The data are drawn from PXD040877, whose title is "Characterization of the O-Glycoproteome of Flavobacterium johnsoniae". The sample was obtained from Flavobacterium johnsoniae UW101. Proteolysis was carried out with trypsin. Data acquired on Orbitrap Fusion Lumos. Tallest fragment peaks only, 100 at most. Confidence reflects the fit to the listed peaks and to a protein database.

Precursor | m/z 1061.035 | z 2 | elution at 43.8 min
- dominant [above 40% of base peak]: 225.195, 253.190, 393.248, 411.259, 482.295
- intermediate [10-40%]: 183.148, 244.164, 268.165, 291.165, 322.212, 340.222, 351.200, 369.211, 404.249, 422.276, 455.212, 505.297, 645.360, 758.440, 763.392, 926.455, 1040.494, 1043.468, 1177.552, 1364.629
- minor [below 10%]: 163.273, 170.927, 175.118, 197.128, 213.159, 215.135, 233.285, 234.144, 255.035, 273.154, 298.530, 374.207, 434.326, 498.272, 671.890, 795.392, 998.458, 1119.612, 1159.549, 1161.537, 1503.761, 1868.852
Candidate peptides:
1. [Delta:H(2)C(2)]-ILSAAYLWHNYGNSTIGSK (90%)
Calculated monoisotopic mass: 2120.0691 Da
Intensity explained: 67%
Bonds covered: 14 of 18
From protein: Peptidase family M16 domain protein (Fjoh_2253, A5FHP1)
Protein's organism: Flavobacterium johnsoniae
Measured neutral mass: 2120.055 Da
Order not shown by the fragments: I1-L2, G12-S14, S18-K19
Explained peaks: 234.144 is y2, 291.165 is y3, 404.249 is y4, 505.297 is y5, 763.392 is y8, 926.455 is y9, 1040.494 is y10, 1177.552 is y11, 253.190 is b2, 340.222 is b3, 411.259 is b4, 482.295 is b5, 645.360 is b6, 758.440 is b7, 273.154 is y3-H2O, 1159.549 is y11-H2O, 322.212 is b3-H2O, 393.248 is b4-H2O, 225.195 is a2